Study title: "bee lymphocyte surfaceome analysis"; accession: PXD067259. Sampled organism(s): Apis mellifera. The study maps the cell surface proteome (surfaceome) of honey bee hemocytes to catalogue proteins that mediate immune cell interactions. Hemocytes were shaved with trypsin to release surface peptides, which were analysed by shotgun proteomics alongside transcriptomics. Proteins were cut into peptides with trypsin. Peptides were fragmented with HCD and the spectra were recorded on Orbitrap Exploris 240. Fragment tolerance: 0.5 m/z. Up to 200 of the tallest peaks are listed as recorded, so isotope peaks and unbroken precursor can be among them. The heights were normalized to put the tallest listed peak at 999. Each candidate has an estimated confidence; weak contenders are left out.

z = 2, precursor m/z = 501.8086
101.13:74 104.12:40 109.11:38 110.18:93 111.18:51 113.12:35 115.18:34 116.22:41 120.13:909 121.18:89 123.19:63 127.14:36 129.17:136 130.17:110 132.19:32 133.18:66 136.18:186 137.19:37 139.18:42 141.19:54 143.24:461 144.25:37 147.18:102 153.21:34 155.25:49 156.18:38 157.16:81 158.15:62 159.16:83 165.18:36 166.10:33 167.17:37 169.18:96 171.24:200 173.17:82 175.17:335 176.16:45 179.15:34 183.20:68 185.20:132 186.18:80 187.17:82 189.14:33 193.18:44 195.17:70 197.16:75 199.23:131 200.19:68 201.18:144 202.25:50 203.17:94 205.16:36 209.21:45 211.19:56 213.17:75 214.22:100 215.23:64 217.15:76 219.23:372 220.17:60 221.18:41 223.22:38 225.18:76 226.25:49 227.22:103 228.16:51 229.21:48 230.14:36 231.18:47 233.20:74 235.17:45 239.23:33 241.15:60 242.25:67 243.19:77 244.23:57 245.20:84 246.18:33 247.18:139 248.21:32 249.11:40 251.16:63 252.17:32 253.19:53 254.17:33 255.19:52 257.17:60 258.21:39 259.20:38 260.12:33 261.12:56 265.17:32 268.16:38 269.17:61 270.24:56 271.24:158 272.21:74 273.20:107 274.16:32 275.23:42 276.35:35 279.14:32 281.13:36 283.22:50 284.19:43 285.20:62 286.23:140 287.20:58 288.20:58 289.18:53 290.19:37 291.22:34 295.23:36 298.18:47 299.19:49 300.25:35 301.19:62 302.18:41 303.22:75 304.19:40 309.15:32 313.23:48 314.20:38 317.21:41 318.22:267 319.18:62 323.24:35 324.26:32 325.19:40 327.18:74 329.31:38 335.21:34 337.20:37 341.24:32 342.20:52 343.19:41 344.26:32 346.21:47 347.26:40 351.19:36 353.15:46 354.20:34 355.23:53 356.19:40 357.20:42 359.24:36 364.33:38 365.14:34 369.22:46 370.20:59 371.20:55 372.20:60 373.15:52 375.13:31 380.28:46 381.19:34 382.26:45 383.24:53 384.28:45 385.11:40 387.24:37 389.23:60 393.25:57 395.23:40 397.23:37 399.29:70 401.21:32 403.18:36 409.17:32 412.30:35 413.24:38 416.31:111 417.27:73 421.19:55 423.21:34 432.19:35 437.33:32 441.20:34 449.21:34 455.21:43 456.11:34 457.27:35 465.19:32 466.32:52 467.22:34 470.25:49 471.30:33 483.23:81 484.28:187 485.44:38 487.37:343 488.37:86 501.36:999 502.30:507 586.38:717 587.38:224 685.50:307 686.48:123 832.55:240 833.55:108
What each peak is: 120.13 (immonium F), 143.24 (a2), 157.16 (y1-H2O), 171.24 (b2), 175.17 (y1), 286.23 (y2-NH3), 303.22 (y2), 318.22 (b3), 416.31 (y3), 487.37 (y4), 488.37 (y4 isotope), 586.38 (y5), 685.50 (y6), 686.48 (y6 isotope), 832.55 (y7), 833.55 (y7 isotope)
Likeliest peptide: GIFVVAIQR, probability 99%
Theoretical neutral mass: 1001.6022 Da; Share of listed intensity explained: 27%; Bond coverage: 7 of 8; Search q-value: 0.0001; Measured neutral mass: 1001.603 Da